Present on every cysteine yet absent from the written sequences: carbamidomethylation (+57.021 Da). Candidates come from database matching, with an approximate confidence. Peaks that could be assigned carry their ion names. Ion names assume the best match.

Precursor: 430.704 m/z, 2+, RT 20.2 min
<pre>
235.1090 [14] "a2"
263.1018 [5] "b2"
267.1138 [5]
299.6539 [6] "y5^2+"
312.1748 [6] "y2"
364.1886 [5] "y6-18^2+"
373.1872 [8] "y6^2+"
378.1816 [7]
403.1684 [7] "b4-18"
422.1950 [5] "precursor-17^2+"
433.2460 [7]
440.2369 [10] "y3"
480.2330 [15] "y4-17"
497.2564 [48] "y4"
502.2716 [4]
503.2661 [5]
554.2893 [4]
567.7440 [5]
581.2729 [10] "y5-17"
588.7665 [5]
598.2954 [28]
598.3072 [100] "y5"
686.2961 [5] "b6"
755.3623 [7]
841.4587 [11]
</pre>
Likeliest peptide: DFTGQHR
How sure: 99%
Molecular formula: C36H53N13O12; Theoretical neutral mass: 859.3937 Da; Explained intensity: 73%; Bond coverage: 6 of 6; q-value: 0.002; Neutral mass: 859.393 Da

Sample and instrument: Cleaved with trypsin. The instrument in this experiment was timsTOF HT.